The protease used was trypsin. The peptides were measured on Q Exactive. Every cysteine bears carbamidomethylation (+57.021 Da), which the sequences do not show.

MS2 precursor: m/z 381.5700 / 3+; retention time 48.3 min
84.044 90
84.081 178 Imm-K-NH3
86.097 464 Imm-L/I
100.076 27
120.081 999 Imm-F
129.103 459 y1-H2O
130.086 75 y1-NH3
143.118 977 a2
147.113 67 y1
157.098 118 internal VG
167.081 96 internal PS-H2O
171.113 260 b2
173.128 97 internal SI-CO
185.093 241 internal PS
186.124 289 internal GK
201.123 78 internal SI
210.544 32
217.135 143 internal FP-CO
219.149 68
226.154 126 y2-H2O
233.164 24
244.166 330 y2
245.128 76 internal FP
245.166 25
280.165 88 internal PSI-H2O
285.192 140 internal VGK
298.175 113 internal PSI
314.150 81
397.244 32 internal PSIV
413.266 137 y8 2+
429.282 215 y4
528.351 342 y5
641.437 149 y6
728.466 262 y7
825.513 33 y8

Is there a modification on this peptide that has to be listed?
No, none to report.

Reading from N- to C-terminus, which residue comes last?
Lysine, written K.

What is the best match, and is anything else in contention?
* AVFPSIVGKPK (0.99)

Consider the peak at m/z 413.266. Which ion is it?
m/z 413.266 is due to y8 2+, that is, the last 8 residues (PSIVGKPK), charge 2+.

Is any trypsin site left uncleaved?
Missed cleavages: none.

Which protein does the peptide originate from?
Actin (ACT1, P53476), residues 30 to 40.

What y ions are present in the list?
y1, y2, y4, y5, y6, y7 and y8.